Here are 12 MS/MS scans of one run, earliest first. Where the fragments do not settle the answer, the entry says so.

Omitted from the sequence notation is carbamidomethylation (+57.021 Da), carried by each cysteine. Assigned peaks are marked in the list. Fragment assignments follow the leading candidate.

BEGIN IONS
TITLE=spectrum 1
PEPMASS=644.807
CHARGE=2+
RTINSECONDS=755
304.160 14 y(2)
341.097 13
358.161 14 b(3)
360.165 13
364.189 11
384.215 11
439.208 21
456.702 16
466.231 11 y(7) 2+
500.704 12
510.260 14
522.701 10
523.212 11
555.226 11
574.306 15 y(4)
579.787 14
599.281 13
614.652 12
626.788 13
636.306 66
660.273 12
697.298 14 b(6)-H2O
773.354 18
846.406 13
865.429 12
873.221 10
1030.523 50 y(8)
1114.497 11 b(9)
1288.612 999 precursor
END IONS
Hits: {"EEVVEENRER": "high, 90%"}
Modified residues: none
Chemical formula: C51H85N17O22
Taxon: Caulobacter vibrioides

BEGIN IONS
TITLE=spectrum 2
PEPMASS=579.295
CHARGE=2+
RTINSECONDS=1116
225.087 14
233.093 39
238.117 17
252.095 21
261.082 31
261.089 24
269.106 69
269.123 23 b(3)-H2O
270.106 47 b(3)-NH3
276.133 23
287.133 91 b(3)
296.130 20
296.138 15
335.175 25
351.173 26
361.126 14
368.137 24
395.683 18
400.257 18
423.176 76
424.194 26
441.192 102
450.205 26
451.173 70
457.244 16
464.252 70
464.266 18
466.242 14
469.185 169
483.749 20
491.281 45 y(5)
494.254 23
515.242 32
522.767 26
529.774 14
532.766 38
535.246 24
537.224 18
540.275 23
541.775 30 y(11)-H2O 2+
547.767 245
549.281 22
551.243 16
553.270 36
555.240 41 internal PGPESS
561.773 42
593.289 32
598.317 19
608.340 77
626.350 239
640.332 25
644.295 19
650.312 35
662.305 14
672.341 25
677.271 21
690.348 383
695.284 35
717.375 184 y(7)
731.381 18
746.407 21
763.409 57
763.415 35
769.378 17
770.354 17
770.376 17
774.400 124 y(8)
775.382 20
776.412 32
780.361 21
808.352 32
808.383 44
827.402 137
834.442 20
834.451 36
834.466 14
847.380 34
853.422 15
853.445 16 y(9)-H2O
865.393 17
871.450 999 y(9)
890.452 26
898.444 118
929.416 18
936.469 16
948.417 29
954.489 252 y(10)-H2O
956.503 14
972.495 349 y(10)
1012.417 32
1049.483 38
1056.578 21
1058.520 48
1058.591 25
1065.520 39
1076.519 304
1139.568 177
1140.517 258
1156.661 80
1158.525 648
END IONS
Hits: {"GQTPGPESSIGK": "high, 90%"}
Modified residues: none
Chemical formula: C48H80N14O19
Taxon: Caulobacter vibrioides
Another precursor seems to contribute: EMAHPELGM(ox)K (2+), giving b(2) = 261.089; y(4) = 464.252; b(4) = 469.185; y(6) = 690.348; b(6) = 695.284; y(7) = 827.402; y(8) = 898.444; b(9) = 1012.417

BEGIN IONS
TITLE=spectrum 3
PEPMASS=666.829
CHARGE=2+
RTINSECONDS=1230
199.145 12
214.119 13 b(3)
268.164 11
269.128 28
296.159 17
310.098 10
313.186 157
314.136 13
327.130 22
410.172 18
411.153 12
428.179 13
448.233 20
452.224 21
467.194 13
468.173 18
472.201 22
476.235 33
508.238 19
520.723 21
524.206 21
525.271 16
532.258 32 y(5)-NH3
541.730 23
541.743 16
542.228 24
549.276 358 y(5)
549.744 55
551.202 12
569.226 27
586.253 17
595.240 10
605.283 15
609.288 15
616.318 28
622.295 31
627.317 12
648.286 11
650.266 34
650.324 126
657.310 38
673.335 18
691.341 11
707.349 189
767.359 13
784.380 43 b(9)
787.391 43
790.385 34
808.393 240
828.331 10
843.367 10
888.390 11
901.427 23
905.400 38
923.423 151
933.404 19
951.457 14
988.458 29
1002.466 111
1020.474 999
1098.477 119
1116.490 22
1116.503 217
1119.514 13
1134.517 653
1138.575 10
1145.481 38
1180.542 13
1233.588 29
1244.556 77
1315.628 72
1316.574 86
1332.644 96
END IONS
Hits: {"AAADAAVVDM(ox)LGGR": "low, 60%"}
Another precursor seems to contribute: QSMSNGGGPACLR (2+), giving y(3) = 448.233; y(8) = 787.391; y(9) = 901.427; y(10) = 988.458

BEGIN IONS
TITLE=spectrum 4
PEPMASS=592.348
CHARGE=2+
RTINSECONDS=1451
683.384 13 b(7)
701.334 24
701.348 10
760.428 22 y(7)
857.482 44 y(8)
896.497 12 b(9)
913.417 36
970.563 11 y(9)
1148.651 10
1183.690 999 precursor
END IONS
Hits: {"GRLPASTVNLR": "high, 90%"}
Modified residues: none
Chemical formula: C50H90N18O15
Taxon: Caulobacter vibrioides

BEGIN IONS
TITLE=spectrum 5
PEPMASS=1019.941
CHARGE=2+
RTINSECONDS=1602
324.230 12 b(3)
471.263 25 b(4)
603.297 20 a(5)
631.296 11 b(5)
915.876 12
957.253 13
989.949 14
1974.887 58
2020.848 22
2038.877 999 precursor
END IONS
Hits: {"PLLM(ox)CPNCDASM(ox)QSVQR": "low, 60%"}

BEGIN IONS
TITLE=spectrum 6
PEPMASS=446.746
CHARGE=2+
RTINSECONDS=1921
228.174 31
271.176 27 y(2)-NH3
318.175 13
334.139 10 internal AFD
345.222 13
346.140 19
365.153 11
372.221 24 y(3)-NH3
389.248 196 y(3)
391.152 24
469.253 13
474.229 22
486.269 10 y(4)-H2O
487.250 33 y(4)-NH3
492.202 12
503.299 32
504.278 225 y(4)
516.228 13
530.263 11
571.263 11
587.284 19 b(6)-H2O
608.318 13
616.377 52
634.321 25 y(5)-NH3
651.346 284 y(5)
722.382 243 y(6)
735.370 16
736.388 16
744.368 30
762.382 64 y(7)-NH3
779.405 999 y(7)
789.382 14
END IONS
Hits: {"IGAFDTLR": "very high, 99%"}
Modified residues: none
Chemical formula: C40H65N11O12
Taxon: Caulobacter vibrioides

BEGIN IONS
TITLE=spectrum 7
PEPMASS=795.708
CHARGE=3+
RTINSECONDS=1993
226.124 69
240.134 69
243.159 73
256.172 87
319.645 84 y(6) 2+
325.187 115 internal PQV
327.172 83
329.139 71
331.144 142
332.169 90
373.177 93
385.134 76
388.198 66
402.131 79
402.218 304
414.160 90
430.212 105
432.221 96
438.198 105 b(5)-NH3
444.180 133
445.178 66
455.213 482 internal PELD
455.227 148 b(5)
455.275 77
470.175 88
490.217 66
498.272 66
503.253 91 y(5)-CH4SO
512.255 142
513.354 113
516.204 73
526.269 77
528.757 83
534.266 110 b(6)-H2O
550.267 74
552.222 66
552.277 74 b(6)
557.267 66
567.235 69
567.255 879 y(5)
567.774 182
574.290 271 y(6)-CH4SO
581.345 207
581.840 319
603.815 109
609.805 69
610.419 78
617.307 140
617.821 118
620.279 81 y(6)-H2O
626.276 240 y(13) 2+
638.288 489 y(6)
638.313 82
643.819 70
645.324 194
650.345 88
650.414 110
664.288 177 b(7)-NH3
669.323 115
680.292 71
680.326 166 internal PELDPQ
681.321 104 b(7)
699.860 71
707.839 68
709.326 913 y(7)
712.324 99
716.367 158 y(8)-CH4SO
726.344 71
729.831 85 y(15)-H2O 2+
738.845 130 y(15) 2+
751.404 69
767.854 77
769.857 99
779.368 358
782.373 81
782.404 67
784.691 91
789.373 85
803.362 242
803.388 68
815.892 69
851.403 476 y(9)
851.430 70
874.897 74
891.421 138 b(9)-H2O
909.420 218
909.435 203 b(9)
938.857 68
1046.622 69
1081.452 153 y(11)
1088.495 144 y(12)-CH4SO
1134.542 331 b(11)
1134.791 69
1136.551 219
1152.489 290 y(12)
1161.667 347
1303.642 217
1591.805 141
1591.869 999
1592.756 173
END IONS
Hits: {"QTGPAPELDPQVADDAAAAGM(ox)TSR": "high, 90%"}
Modified residues: oxidation on M21
Chemical formula: C97H157N29O39S
Taxon: Caulobacter vibrioides

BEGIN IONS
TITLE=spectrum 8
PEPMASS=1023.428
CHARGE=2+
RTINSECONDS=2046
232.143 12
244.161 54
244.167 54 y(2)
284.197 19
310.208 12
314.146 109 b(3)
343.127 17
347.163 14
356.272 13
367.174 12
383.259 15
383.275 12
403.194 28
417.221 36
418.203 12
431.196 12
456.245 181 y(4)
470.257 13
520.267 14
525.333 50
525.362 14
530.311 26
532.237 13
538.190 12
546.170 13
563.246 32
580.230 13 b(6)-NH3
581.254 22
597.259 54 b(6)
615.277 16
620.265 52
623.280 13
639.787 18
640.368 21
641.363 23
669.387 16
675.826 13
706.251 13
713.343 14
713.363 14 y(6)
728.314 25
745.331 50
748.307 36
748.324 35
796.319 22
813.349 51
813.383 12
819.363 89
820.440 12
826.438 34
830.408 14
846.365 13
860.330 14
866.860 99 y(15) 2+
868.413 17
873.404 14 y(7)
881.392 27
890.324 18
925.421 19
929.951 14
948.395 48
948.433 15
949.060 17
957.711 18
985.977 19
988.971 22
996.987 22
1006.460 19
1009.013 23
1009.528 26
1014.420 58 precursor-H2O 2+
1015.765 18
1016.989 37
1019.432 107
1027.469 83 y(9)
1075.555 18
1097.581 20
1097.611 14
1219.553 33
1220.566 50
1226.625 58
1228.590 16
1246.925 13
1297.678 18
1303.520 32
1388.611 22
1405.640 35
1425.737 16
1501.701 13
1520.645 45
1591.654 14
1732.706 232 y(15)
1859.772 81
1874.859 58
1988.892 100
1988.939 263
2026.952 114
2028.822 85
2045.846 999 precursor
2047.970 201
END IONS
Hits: {"ANQPEGFDCPGCAWPDPK": "high, 90%"}
Modified residues: only the fixed ones
Chemical formula: C88H124N24O29S2
Taxon: Caulobacter vibrioides
Another precursor seems to contribute: VALVAADGESLAEAQSDADGR (2+), giving y(2) = 232.143; b(3) = 284.197; y(4) = 418.203; y(6) = 620.265; b(7) = 640.368; y(7) = 748.324; y(8) = 819.363; b(9) = 826.438; b(12) = 1097.581; y(12) = 1219.553; b(13) = 1226.625; y(15) = 1520.645

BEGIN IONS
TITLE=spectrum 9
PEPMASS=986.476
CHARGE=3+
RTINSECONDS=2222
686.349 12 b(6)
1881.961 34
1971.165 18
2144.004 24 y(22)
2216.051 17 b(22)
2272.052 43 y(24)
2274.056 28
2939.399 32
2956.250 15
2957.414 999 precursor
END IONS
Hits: {"SWLEGLGAASDHTVSPGNHDALAGVGGPER": "low, 60%"}

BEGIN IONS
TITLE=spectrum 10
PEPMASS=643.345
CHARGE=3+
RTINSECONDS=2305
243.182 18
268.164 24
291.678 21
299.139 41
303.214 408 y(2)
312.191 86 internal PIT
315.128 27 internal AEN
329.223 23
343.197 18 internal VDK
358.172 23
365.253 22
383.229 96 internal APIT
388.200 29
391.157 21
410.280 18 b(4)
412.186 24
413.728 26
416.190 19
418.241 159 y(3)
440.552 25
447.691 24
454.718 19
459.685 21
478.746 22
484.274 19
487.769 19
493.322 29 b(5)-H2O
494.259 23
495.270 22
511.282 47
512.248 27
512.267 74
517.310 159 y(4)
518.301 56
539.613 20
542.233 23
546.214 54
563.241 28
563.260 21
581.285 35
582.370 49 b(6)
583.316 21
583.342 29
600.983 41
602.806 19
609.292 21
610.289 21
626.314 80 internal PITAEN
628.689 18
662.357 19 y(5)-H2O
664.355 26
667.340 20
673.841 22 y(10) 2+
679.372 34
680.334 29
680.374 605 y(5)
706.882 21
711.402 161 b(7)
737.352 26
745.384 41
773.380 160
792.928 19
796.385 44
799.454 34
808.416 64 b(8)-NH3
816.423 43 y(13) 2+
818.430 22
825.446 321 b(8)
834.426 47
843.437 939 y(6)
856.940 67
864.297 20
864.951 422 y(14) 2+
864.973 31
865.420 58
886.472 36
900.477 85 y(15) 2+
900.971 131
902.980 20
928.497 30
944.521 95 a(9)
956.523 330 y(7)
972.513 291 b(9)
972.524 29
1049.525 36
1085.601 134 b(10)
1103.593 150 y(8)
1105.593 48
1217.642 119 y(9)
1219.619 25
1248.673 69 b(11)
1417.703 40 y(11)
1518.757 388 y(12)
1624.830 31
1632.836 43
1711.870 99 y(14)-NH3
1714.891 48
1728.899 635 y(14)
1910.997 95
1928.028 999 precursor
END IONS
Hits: {"KAPITAENFLYYVDKR": "very high, 99%"}
Modified residues: none
Chemical formula: C90H138N22O25
Taxon: Caulobacter vibrioides

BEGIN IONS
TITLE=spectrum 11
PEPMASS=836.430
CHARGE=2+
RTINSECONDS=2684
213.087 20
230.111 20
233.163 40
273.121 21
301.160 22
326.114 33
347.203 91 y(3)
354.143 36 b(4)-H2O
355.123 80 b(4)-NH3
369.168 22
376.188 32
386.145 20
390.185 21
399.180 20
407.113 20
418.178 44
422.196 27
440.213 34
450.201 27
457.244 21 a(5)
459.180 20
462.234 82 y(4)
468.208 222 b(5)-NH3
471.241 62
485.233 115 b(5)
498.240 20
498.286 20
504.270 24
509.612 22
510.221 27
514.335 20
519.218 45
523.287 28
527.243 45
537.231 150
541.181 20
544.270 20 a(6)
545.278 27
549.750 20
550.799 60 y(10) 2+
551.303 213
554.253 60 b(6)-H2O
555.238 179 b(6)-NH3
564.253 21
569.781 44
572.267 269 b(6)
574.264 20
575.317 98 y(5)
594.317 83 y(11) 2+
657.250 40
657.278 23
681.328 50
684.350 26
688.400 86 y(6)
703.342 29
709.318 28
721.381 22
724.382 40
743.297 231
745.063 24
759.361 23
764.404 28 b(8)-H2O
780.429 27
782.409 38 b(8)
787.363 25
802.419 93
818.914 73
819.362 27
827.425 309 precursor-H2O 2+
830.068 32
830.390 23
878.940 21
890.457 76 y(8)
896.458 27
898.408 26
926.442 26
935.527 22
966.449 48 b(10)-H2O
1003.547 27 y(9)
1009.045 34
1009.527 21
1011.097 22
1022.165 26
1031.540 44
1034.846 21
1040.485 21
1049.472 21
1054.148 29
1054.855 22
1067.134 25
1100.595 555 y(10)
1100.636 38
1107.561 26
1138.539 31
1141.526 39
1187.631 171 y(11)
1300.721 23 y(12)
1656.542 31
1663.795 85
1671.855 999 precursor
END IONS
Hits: {"QGGELSPLSDILDATR": "very high, 99%"}
Modified residues: none
Chemical formula: C70H118N20O27
Taxon: Caulobacter vibrioides

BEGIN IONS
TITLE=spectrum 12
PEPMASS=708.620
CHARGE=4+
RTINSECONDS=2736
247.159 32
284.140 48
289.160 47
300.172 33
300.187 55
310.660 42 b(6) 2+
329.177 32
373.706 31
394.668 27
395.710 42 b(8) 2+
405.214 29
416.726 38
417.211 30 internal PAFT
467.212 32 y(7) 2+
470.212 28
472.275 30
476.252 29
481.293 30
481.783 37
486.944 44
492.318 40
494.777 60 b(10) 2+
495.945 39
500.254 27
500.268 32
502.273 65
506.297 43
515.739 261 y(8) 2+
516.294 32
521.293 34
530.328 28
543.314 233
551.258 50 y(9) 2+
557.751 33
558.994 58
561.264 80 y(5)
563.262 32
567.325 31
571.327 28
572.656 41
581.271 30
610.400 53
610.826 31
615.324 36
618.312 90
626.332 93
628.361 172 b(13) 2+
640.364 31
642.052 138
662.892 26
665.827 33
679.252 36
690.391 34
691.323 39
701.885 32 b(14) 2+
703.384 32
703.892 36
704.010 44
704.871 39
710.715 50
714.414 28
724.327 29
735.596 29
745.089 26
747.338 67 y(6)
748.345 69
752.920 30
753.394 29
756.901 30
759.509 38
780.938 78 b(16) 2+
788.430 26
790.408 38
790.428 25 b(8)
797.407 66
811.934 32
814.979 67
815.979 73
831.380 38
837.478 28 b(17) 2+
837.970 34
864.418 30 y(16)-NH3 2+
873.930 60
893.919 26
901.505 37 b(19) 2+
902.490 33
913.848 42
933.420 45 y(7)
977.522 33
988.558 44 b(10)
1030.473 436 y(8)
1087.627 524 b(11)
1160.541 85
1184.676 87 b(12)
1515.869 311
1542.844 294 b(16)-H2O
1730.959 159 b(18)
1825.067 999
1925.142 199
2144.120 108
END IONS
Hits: {"AAKPDHAVVVVPAFTGLGAPWWDAEAR": "very high, 99%"}
Modified residues: none
Chemical formula: C132H195N35O35
Taxon: Caulobacter vibrioides

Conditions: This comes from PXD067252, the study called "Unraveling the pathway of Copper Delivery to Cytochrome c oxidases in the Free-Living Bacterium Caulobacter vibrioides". Sample source (organism): Caulobacter vibrioides NA1000. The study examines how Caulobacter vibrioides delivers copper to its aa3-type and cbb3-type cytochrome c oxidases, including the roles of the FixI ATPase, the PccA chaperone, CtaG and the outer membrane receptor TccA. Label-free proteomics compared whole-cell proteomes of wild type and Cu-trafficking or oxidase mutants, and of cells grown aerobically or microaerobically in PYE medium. Enzyme used for proteolysis: trypsin. Instrument: timsTOF Pro.